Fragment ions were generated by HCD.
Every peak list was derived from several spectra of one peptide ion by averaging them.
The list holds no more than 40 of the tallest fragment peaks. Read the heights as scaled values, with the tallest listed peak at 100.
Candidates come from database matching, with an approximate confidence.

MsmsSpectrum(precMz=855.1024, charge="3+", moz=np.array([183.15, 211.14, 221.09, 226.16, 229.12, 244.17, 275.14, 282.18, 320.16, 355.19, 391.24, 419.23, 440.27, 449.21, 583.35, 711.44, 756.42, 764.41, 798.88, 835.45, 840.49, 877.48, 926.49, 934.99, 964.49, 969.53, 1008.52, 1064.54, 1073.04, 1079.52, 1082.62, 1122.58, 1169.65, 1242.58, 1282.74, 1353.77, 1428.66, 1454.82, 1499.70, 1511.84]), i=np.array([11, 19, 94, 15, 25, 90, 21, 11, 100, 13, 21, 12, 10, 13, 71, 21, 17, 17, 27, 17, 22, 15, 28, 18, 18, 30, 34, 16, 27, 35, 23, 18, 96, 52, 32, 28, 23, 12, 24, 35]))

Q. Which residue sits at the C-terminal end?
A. It is lysine (K).

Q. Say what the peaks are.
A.
m/z 244.17: y2
m/z 583.35: y5
m/z 711.44: y6
m/z 840.49: y7
m/z 969.53: y8
m/z 1082.62: y9
m/z 1169.65: y10
m/z 1282.74: y11
m/z 1353.77: y12
m/z 1454.82: y13
m/z 1511.84: y14
m/z 756.42: y14^2
m/z 877.48: y16^2
m/z 934.99: y17^2
m/z 1008.52: y18^2
m/z 1073.04: y19^2
m/z 1122.58: y20^2
m/z 221.09: b2
m/z 320.16: b3
m/z 419.23: b4
m/z 226.16: y2-H2O
m/z 1064.54: y19-NH3^2
m/z 391.24: a4
m/z 183.15: int PL-CO
m/z 211.14: int PL
m/z 229.12: int VE

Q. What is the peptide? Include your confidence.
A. YGVVEFDNN(me)GTAISLEEKPLEPK (99%)

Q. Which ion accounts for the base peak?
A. Ion b3 is the peak at m/z 320.16: the first 3 residues (YGV), charge 1+.

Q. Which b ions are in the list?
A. b2, b3 and b4.